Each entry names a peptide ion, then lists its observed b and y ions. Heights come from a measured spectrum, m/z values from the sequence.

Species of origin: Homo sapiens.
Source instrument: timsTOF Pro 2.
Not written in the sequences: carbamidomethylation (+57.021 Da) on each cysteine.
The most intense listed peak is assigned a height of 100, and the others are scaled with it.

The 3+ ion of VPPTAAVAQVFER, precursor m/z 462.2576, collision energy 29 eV
636.372: 100 b7
678.357: 97 y5
990.537: 73 y9
550.298: 59 y4
919.500: 58 y8
537.303: 48 b6
451.230: 47 y3

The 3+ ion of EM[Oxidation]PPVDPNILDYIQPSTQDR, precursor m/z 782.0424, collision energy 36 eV
703.337: 100 y6
831.396: 97 y7
1122.550: 91 b10
1034.521: 50 y18++
896.382: 42 b8
685.286: 36 b6
1107.543: 29 y9

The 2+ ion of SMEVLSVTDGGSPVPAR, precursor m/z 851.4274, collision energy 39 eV
447.191: 100 b4
343.209: 79 y3
348.122: 66 b3
746.375: 63 b7
683.383: 58 y7
560.275: 57 b5
647.307: 54 b6
740.405: 49 y8
956.480: 46 y10
1055.548: 39 y11
855.432: 38 y9
1255.664: 36 y13
1142.580: 36 y12
539.330: 18 y5

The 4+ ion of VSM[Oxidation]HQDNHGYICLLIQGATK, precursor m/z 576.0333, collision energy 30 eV
593.241: 100 b10++
786.340: 77 b13++
714.288: 64 b6
504.278: 59 y5
617.362: 48 y6
511.709: 46 b9++
730.446: 46 y7
729.798: 38 b12++

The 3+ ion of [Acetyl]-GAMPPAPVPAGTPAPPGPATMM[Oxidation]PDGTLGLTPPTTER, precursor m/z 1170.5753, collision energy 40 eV
727.878: 100 y14++
700.362: 86 y6
603.310: 65 y5
1029.995: 63 y20++
1084.600: 59 y10
1454.749: 57 y14
1261.617: 49 y25++
593.327: 45 y11++
914.494: 45 y8
971.516: 44 y9
801.410: 38 y7
801.396: 27 y15++

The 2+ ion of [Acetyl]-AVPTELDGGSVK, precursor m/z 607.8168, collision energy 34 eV
675.367: 100 y7
562.283: 53 y6
1002.510: 52 y10
310.176: 49 b3
411.224: 49 b4
447.256: 38 y5
804.410: 38 y8
1068.521: 31 b11
905.457: 26 y9

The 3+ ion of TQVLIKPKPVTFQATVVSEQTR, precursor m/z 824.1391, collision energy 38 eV
676.919: 100 b12++
329.182: 99 b3
683.445: 94 b6
876.525: 84 b16++
826.990: 79 b15++
719.368: 75 y6
1071.618: 75 y19++
1121.152: 73 y20++
818.437: 72 y7
230.114: 68 b2
442.266: 62 b4
958.534: 60 y17++
1118.580: 58 y10
620.300: 58 y5
533.268: 55 y4
919.484: 55 y8
1205.762: 48 b11
1366.696: 46 y12
990.521: 45 y9
555.350: 40 b5
894.486: 35 y16++

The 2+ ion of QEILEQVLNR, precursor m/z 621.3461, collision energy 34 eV
758.416: 100 y6
871.500: 49 y7
629.373: 38 y5
258.108: 28 b2
402.246: 24 y3
371.193: 23 b3
289.162: 22 y2
501.314: 20 y4
1113.626: 19 y9
741.378: 17 b6
484.277: 16 b4
613.319: 16 b5
840.446: 15 b7
984.584: 11 y8
953.530: 4 b8

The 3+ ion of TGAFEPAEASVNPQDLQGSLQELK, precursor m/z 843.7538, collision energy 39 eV
389.239: 100 y3
506.225: 77 b5
678.362: 69 y12++
803.357: 59 b8
629.836: 58 y11++
735.383: 53 y13++
774.436: 47 y7
517.298: 46 y4
603.277: 41 b6
630.382: 41 y5
1130.605: 38 y10
717.414: 37 y6
1015.578: 37 y9
674.314: 35 b7
961.426: 33 b10
1174.537: 28 b12
902.494: 23 y8
1258.664: 22 y11
1150.574: 15 y21++

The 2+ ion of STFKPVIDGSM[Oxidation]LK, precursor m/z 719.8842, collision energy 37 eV
660.372: 100 b6
551.286: 83 y5
464.250: 78 b4
878.465: 49 y8
975.518: 47 y9
773.456: 37 b7
1103.613: 28 y10
779.397: 23 y7

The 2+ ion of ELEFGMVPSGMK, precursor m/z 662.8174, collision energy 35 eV
806.390: 100 y8
519.260: 76 y5
953.458: 67 y9
372.177: 66 b3
1082.501: 58 y10
335.175: 57 y3
519.245: 56 b4
618.328: 55 y6
806.375: 54 b7
422.207: 50 y4
243.134: 37 b2
749.368: 25 y7

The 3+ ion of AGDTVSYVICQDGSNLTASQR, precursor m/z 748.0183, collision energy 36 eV
562.294: 100 y5
444.209: 48 b5
668.799: 35 y12++
244.093: 33 b3
789.421: 29 y7
675.378: 27 y6
461.247: 25 y4
588.784: 25 y11++
793.373: 23 b8
933.475: 20 y9
390.210: 19 y3
1066.487: 19 b10
1336.591: 19 y12
694.304: 18 b7
1449.675: 16 y13
899.923: 15 y16++
1048.502: 15 y10
906.457: 12 b9
345.140: 10 b4
774.875: 7 y14++
1176.560: 6 y11

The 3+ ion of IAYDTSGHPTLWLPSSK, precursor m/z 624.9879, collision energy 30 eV
844.918: 100 y15++
463.219: 85 b4
830.477: 79 y7
418.230: 76 y4
514.792: 74 y9++
705.872: 68 y13++
763.386: 66 y14++
880.436: 55 y16++
1028.578: 54 y9
717.393: 53 y6
531.314: 31 y5
1342.643: 31 b12